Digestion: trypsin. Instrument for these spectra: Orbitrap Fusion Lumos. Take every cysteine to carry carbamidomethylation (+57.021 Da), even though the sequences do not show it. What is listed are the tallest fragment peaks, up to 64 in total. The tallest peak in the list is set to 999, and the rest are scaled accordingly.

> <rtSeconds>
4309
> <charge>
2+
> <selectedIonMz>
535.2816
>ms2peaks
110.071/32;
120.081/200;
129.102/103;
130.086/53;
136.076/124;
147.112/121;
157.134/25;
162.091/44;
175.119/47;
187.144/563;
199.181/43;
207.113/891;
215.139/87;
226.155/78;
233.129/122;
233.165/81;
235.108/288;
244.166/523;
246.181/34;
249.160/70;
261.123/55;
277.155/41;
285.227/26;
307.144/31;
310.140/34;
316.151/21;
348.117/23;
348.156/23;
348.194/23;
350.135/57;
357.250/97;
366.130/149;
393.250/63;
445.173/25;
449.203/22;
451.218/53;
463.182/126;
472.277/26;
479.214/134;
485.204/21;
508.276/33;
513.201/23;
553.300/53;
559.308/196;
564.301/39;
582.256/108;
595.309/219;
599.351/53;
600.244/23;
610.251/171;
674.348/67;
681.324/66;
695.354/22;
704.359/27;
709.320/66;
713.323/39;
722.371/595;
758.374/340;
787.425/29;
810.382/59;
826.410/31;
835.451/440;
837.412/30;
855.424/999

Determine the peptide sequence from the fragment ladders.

Charge 2+ and m/z 535.2816 put the neutral mass of the precursor at 1068.549 Da.

y series, read from the C-terminus, starting from water plus a proton (19.018):
y1 147.112: +128.094 = K
y2 244.166: +97.054 = P
y3 357.250: +113.084 = L/I
y4 472.277: +115.027 = D
y5 559.308: +87.031 = S
y6 722.371: +163.063 = Y
y7 835.451: +113.080 = L/I
End of the y ladder to MH+: 234.10 = tentatively A + Y, or F + S, or H + P, order unknown

b-ion series, N-terminus onward, starting at 1.007 (a proton):
b2 235.108: +234.101 = tentatively A + Y, or F + S, or H + P, order unknown
b3 348.194: +113.086 = L/I
b? 713.323: +365.129 = a gap (residues unknown)
b? 826.410: +113.087 = L/I
Last b ion to MH+ minus water: 225.14 = tentatively K + P, order unknown

What the steps support is [234.101]LYSDLPK; they leave the rest open. Leu and Ile weigh the same, so both are written L.

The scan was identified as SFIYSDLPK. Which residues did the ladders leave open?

234.101 = SF (calculated 234.100)
Its calculated mass is 1068.549 Da, and the precursor gives 1068.549.

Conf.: near certain, 99%
Ion assignments:
- 207.113: a2+
- 722.371: y6+
- 244.166: y2+
- 835.451: y7+
- 235.108: b2+
- 120.081: immonium F
- 559.308: y5+
- 366.130: int(YSD)
- 479.214: int(IYSD)
- 136.076: immonium Y
- 147.112: y1+
- 129.102: y1-H2O+
- 357.250: y3+
- 226.155: y2-H2O+
- 249.160: int(IY-CO)
- 130.086: y1-NH3+
- 277.155: int(IY)
- 713.323: b6+
- 826.410: b7+
- 704.359: y6-H2O+
- 472.277: y4+
- 348.117: int(YSD-H2O)
- 348.194: b3+
- 316.151: int(SDL)